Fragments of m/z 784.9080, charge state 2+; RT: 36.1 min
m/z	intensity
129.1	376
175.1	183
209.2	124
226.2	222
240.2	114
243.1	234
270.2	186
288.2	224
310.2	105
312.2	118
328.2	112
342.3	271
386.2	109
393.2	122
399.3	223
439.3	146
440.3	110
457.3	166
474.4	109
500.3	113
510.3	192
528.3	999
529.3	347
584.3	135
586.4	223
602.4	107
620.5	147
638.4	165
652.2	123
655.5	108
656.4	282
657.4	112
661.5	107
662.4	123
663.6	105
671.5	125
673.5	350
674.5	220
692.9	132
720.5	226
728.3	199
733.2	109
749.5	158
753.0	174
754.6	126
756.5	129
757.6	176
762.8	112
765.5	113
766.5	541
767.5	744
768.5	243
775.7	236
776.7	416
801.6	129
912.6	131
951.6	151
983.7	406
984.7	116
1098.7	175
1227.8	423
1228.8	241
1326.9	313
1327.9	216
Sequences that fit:
1. NKVEDAFYKGELR | 0.99
Mods: none; Monoisotopic mass: 1567.7995 Da; Bond coverage: 10 of 12; Residues the ladder does not order: N1-K2, G10-E11
Annotation:
- 175.1: y1 +R
- 288.2: y2 +L
- 474.4: y4 +GE
- 602.4: y5 +K
- 765.5: y6 +Y
- 912.6: y7 +F
- 983.7: y8 +A
- 1098.7: y9 +D
- 1227.8: y10 +E
- 1326.9: y11 +V
- 243.1: b2 +NK
- 342.3: b3 +V
- 586.4: b5 +ED
- 399.3: y3-H2O
- 584.3: y5-H2O
- 226.2: b2-NH3
- 984.7: y8 isotope
- 1228.8: y10 isotope
- 1327.9: y11 isotope

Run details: The proteins were cleaved with trypsin. Acquisition instrument: Orbitrap Eclipse. Low-resolution MS/MS; allow 0.5 m/z on fragment masses.